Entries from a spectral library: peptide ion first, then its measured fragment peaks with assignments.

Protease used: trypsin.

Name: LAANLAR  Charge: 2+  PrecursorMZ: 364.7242
BEGIN PEAKS
120.0811 : 148
131.0812 : 84
136.0757 : 191
157.1336 : 587 a_2+
158.0918 : 98 y_1-NH3+
175.1191 : 543 y_1+
185.1285 : 372 b_2+
186.0873 : 172 int. AN
193.0548 : 138
199.1820 : 131
229.1289 : 81 y_2-NH3+
246.0920 : 63
246.1546 : 91 y_2+
246.5939 : 73
254.1034 : 97
255.1448 : 79
257.1230 : 87 int. AAN
262.0894 : 165
272.1704 : 76
281.6052 : 63
282.1111 : 461
287.0388 : 51
288.2016 : 67
298.1071 : 139
299.1699 : 118 int. ANL
318.1042 : 119
323.0900 : 121
342.2148 : 122 y_3-NH3+
359.2402 : 105 y_3+
373.2185 : 66
405.1667 : 76
454.1571 : 88
456.2545 : 87 y_4-NH3+
473.2841 : 236 y_4+
501.2777 : 192
525.1903 : 67
544.3203 : 1000 y_5+
553.1887 : 88
614.3593 : 72
615.3571 : 787 y_6+
END PEAKS
Chance of being right: 0.99

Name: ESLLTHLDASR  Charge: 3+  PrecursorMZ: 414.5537
BEGIN PEAKS
120.0810 : 269
126.0551 : 218
129.1024 : 93
136.0759 : 108
158.0924 : 72 y_1-NH3+
166.0609 : 68
167.0927 : 100
171.0763 : 208
173.1285 : 243 int. SL-CO
175.1189 : 327 y_1+
185.1646 : 147
187.1439 : 126 int. LT-CO
189.0871 : 66 a_2+
195.0879 : 178
199.0714 : 113 b_2-H2O+
199.1805 : 236 int. LL-CO
201.1234 : 115 int. SL
211.1194 : 69 int. TH-CO
215.1387 : 67 int. LT
222.0873 : 82
223.1554 : 108 int. HL-CO
227.1756 : 81 int. LL
239.1137 : 434 int. TH
251.1501 : 116 int. HL
266.1491 : 66
333.1880 : 450 y_3+
349.6823 : 1000 y_6++
352.1972 : 155 int. LTH
391.2000 : 70 y_7-H2O++
400.2062 : 424 y_7++
448.2140 : 488 y_4+
456.7483 : 175 y_8++
459.3054 : 67
548.3187 : 95
561.2986 : 963 y_5+
603.3462 : 85
616.3787 : 88
635.3515 : 169
698.3573 : 234 y_6+
799.4060 : 137 y_7+
END PEAKS
Chance of being right: 0.99

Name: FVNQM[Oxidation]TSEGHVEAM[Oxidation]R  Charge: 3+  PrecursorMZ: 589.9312
BEGIN PEAKS
120.0810 : 1000 imm. F
127.0867 : 70
129.1023 : 72
132.0767 : 86
136.0758 : 169
155.0810 : 48
175.1189 : 254 y_1+
193.0972 : 131
216.0978 : 71
219.1491 : 610 a_2+
226.0817 : 72
243.1080 : 126 int. NQ
247.1438 : 114 b_2+
251.0684 : 60
272.1714 : 43
329.1926 : 60 y_3-CH4SO+
375.1810 : 48 y_3-H2O+
393.1926 : 64 y_3+
435.8940 : 92
458.2351 : 108 y_4-CH4SO+
474.2500 : 48
501.1264 : 46
516.2357 : 42 y_9++
522.2353 : 89 y_4+
557.3033 : 87 y_5-CH4SO+
566.7573 : 49 y_10++
567.2627 : 49 y_10++ 13C
572.8013 : 42
588.3065 : 61
603.2924 : 53 y_5-H2O+
608.2778 : 46
621.3019 : 84 y_5+
631.7910 : 46
663.7962 : 78
751.3863 : 84 y_7-CH4SO+
758.3579 : 42 y_6+
815.3864 : 67 y_7+
880.4233 : 43 y_8-CH4SO+
967.4571 : 59 y_9-CH4SO+
1068.5010 : 71
END PEAKS
Chance of being right: 0.99

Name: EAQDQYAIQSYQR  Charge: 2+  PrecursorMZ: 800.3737
BEGIN PEAKS
129.0659 : 178
136.0760 : 111 imm. Y
155.0820 : 172
173.0925 : 89 a_2+
175.1191 : 365 y_1+
183.0764 : 269 b_2-H2O+
200.1036 : 221 int. AQ
226.0819 : 69
227.0662 : 170
244.0926 : 350 int. QD
279.1348 : 103
286.1515 : 119 y_2-NH3+
292.1293 : 80 int. QY
303.1781 : 120 y_2+
311.1350 : 489 b_3-H2O+
329.1468 : 108 b_3+
337.1158 : 94
354.1411 : 122
355.1254 : 154
372.1537 : 110 int. QDQ
380.1569 : 72
426.1620 : 281 b_4-H2O+
443.1887 : 83 int. AQDQ
466.2430 : 152 y_3+
536.2463 : 83 y_4-NH3+
553.2731 : 496 y_4+
554.2119 : 83
554.2834 : 80
663.3216 : 131 y_5-H2O+
664.3019 : 123 y_5-NH3+
681.3286 : 666 y_5+
717.2896 : 95 b_6-H2O+
743.4498 : 71
794.4160 : 666 y_6+
848.4335 : 86 y_7-NH3+
865.4531 : 1000 y_7+
1028.5159 : 876 y_8+
1139.5513 : 187 y_9-NH3+
1156.5676 : 310 y_9+
1271.5922 : 485 y_10+
END PEAKS
Chance of being right: 0.99